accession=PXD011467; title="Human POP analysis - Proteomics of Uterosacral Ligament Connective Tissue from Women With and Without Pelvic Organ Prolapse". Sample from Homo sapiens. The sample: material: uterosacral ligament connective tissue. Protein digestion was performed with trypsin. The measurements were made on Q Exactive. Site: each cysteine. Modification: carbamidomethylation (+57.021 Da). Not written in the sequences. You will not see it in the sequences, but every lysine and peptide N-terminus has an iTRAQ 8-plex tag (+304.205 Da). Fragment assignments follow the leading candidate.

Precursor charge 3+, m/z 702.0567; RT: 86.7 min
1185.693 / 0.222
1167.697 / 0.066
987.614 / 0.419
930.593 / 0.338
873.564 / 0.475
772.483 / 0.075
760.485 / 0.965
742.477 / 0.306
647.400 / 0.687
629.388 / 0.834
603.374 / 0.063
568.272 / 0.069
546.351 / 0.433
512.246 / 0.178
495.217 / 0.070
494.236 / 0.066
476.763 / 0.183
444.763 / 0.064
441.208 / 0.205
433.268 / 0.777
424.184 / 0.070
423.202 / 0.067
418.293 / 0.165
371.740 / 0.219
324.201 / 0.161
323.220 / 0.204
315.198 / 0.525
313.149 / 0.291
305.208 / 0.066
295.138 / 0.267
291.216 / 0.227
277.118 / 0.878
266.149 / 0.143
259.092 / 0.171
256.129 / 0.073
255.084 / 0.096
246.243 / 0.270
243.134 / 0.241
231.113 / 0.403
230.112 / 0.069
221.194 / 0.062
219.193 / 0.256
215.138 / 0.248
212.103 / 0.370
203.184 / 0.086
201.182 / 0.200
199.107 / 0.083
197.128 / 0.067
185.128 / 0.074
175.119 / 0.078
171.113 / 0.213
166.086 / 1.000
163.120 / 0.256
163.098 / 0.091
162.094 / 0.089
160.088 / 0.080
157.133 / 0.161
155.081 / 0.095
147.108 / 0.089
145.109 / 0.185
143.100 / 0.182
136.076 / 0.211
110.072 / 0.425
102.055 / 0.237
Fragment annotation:
m/z 166.086: y1
m/z 433.268: b1
m/z 546.351: b2
m/z 647.400: b3
m/z 760.485: b4
m/z 873.564: b5
m/z 930.593: b6
m/z 987.614: b7
m/z 1185.693: b9
m/z 277.118: y2-H2O
m/z 629.388: b3-H2O
m/z 742.477: b4-H2O
m/z 1167.697: b9-H2O
m/z 155.081: internal GP
m/z 157.133: internal AL-CO
m/z 171.113: internal LG
m/z 185.128: internal AL
m/z 197.128: internal LT-H2O
m/z 199.107: internal PT
m/z 212.103: internal PN
m/z 215.138: internal LT
m/z 230.112: internal TGA
m/z 243.134: internal LE
m/z 256.129: internal GPT
m/z 295.138: internal TPN-H2O
m/z 313.149: internal TPN
m/z 441.208: internal PNTGA
m/z 512.246: internal PNTGAA
m/z 568.272: internal PTPNTG
m/z 102.055: imm E
Best match: QLTLLGGPTPNTGAALEF
Certainty: 0.99
Formula: C88[13C]7H154N23[15N]O29; Precursor mass error: -1.7 ppm; Share of listed intensity explained: 65%; Bonds covered: 9 of 17; Organism: Homo sapiens; Neutral mass: 2103.148 Da; Termini: one end was not made by the enzyme